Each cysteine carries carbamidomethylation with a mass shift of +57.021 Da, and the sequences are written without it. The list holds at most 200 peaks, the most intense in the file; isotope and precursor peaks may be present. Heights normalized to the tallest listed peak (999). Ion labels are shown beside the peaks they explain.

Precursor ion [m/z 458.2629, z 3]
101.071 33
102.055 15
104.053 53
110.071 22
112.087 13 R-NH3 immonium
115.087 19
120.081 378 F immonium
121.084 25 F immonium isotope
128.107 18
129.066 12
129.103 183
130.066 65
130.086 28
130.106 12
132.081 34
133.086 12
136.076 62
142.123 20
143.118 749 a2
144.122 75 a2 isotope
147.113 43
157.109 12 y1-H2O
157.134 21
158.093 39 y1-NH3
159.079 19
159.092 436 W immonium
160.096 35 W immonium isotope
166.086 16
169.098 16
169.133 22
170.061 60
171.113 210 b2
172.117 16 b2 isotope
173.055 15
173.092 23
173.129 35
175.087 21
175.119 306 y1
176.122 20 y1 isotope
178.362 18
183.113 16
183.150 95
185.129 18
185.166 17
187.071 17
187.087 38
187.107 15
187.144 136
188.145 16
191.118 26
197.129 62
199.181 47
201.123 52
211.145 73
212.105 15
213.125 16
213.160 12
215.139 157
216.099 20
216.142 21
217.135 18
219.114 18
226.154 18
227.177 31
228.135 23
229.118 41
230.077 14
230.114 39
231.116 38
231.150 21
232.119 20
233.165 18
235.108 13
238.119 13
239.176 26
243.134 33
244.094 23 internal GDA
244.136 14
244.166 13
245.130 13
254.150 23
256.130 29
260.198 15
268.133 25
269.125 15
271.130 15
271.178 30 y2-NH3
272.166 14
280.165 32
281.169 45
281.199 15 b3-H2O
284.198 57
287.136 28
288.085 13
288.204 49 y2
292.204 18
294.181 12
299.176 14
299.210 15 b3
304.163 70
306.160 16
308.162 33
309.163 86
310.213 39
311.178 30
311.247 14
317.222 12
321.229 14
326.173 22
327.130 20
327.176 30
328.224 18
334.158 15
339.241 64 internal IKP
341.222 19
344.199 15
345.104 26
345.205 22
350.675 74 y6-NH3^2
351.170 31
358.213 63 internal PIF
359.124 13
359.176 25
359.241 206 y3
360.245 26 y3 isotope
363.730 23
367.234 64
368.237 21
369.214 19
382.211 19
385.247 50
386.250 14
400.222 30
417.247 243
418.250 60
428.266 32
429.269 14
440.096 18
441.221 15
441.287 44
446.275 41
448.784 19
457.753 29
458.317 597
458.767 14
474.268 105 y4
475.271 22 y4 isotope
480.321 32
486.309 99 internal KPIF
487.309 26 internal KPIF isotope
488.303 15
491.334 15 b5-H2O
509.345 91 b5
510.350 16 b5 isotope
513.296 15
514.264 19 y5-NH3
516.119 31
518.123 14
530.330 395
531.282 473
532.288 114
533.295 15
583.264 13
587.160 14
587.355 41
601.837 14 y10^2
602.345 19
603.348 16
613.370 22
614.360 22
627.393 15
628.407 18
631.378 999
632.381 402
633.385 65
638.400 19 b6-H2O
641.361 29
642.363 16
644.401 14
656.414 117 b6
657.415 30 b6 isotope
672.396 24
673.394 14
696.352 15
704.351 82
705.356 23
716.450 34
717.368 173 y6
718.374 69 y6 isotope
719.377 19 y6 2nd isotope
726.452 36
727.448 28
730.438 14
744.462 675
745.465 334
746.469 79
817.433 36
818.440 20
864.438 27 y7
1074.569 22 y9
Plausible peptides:
* GIKPIFWGDALR [99%]
Modifications: none; Elemental formula: C66H101N17O15; Calculated monoisotopic mass: 1371.7663 Da; Precursor mass error: +0.4 ppm; Share of listed intensity explained: 30%; Cleavages seen: 8 of 11; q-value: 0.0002; Source protein: glycerol-3-phosphate dehydrogenase (VC_A0747, Q9KLJ7); Organism: Vibrio cholerae; Measured neutral mass: 1371.767 Da

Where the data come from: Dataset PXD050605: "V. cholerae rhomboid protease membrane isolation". Taxonomy: Vibrio cholerae O1 biovar El Tor str. N16961. Recorded for this sample: strain: N16961; material: membrane fraction; fraction: gel band 10. Proteins were digested with trypsin. These spectra were measured on Orbitrap Fusion Lumos.